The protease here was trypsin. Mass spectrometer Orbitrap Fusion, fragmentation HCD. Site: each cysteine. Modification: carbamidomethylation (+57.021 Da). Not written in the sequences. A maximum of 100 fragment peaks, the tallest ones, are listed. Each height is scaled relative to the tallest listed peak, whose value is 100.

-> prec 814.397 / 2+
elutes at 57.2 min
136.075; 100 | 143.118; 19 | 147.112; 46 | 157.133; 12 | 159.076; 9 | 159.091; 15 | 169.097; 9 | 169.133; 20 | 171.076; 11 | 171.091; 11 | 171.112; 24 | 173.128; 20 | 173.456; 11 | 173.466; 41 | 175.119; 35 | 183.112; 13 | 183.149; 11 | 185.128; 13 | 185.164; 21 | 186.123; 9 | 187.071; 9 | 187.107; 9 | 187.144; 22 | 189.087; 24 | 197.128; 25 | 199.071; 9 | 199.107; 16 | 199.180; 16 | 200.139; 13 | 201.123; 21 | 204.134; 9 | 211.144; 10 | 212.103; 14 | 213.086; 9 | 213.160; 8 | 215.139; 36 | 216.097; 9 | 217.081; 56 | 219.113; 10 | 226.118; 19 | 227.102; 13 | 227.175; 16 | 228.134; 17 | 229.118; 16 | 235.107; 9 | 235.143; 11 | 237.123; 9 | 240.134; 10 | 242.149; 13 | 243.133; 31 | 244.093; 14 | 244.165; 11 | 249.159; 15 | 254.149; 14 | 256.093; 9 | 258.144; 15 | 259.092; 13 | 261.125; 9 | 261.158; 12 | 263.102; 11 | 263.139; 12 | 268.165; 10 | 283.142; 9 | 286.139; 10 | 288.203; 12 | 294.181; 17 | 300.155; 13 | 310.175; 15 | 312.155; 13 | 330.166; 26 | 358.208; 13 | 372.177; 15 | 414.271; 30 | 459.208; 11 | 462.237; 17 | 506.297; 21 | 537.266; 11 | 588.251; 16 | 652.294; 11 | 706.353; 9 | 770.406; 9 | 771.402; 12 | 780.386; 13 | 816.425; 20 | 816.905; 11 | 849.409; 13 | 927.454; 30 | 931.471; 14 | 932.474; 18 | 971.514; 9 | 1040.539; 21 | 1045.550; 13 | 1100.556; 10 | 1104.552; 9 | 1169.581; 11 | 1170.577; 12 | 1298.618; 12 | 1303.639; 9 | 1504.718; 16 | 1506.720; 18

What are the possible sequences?
SELEEIFKDDQFK [very high, 99%]

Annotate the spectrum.
mz,ion
147.112,y1
189.087,a2
199.071,b2-H2O
217.081,b2
294.181,y2
312.155,b3-H2O
330.166,b3
372.177,int. ELE
459.208,b4
537.266,y4
588.251,b5
652.294,y5
706.353,y11^2
780.386,y6
927.454,y7
1040.539,y8
1169.581,y9
1170.577,y9 13C
1298.618,y10